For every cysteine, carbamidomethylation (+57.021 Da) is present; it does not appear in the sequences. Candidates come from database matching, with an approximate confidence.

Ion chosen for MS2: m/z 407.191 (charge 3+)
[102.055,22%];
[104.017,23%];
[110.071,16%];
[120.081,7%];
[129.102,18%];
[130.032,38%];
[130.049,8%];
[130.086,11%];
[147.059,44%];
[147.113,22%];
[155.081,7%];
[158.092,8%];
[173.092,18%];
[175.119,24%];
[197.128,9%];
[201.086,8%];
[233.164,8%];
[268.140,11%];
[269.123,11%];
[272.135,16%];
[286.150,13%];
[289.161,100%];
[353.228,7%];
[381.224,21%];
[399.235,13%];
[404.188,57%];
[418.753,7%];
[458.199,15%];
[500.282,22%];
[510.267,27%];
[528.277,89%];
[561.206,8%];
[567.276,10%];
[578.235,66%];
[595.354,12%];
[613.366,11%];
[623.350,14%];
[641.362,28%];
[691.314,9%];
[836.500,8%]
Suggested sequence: AEIDSHSFGEK
Conf.: 90%
Elemental formula: C52H78N14O20
Calculated monoisotopic mass: 1218.5517 Da
Bond coverage: 3 of 10
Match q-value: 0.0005
Protein's organism: Mus musculus
Measured neutral mass: 1218.551 Da
Order taken from the database: A1-E2, I3-H6, S7-E10
Peak annotations:
147.113,y1
567.276,y5
201.086,b2
129.102,y1-H2O
130.086,y1-NH3
173.092,a2
102.055,immonium E
110.071,immonium H
120.081,immonium F

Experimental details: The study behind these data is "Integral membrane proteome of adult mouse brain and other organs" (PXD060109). The sample originates from Mus musculus. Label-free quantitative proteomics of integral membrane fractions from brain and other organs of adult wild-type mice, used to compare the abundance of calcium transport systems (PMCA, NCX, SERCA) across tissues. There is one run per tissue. The sample: genotype: wild type; material: heart; extract: integral membrane fraction (carbonate-extracted); time: adult. Enzyme used for proteolysis: trypsin.